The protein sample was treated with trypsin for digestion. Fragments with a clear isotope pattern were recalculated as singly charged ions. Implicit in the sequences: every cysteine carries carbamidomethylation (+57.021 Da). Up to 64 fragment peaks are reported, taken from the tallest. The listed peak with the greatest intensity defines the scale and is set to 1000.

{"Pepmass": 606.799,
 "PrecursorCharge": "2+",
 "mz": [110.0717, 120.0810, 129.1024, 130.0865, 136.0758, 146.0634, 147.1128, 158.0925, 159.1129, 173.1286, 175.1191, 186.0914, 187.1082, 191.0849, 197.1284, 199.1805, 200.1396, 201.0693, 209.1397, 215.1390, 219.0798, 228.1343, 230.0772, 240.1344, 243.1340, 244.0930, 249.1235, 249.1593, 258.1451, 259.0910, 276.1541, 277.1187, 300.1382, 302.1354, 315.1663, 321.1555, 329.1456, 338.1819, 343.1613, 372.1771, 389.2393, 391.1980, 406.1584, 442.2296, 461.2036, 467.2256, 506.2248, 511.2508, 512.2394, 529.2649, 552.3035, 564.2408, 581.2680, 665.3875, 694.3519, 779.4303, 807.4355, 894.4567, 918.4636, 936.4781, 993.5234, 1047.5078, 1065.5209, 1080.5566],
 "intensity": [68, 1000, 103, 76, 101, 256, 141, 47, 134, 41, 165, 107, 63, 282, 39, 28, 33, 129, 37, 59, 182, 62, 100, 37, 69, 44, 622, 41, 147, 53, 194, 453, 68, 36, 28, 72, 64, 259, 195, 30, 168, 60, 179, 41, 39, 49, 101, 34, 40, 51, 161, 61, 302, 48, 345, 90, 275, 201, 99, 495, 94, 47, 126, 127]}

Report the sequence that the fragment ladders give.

Since the precursor at m/z 606.799 has charge 2+, its neutral mass is 1211.583 Da.

The y-ion series, read from the C-terminus, with a start of 19.018 (water plus a proton):
y1 175.1191: +156.1013 = R
y2 338.1819: +163.0628 = Y
y3 467.2256: +129.0437 = E
y4 581.2680: +114.0424 = N
y5 694.3519: +113.0839 = L/I
y6 807.4355: +113.0836 = L/I
y7 936.4781: +129.0426 = E
y8 1065.5209: +129.0428 = E
From the final y ion to the whole peptide (MH+): 147.07 = F

Take a proton (1.007) as the start and read the b series from the N-terminus:
b2 277.1187: +276.1114 = possibly E + F (order not shown)
b3 406.1584: +129.0397 = E

So the match is FEELINEYR, and its mass works out to 1211.582 Da. The steps do not tell L from I, so the letters chosen there are not shown by the ladders.

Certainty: firm, 99%
Fragment annotation:
Imm-F 120.0810
a2 249.1235
y7 936.4781
b2 277.1187
y5 694.3519
y4 581.2680
y6 807.4355
y2 338.1819
b3 406.1584
y1 175.1191
y8 1065.5209
Imm-Y 136.0758
y7-H2O 918.4636
y2-NH3 321.1555
int(EL) 243.1340
int(IN) 228.1343
y4-NH3 564.2408
int(EL-CO) 215.1390
int(EE) 259.0910
y3 467.2256
y8-H2O 1047.5078
y1-NH3 158.0925
int(NE) 244.0930
int(IN-CO) 200.1396
int(EEL) 372.1771